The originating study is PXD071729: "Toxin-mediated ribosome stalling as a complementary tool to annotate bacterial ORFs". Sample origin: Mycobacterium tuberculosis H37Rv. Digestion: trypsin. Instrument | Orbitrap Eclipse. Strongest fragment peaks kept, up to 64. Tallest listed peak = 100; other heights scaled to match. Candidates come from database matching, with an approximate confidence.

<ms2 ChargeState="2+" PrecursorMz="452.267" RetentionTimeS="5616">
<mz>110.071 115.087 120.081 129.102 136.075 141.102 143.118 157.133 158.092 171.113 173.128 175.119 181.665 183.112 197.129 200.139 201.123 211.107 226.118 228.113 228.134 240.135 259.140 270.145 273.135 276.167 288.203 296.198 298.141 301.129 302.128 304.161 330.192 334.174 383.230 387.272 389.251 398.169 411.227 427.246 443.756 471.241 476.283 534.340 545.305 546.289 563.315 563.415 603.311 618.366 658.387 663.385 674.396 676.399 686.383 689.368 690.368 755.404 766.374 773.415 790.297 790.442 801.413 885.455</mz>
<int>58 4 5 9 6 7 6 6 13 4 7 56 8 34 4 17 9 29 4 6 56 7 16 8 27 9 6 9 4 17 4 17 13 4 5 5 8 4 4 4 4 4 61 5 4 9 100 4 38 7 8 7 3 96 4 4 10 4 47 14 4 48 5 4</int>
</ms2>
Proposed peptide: LNLSSITR - high
Modifications: none
Molecular formula: C38H70N12O13
Protein: Alkyl hydroperoxide reductase AhpD (ahpD, P9WQB5)
Position in protein: 19-26
Precursor neutral mass: 902.519 Da
Interpreted peaks: 175.119 = y1; 276.167 = y2; 389.251 = y3; 476.283 = y4; 563.315 = y5; 676.399 = y6; 790.442 = y7; 228.134 = b2; 158.092 = y1-NH3; 259.140 = y2-NH3; 545.305 = y5-H2O; 546.289 = y5-NH3; 658.387 = y6-H2O; 330.192 = y6-NH3++; 773.415 = y7-NH3; 211.107 = b2-NH3; 411.227 = b4-NH3; 200.139 = a2; 443.756 = p-NH3++; 173.128 = internal LS-CO; 183.112 = internal LS-H2O; 201.123 = internal LS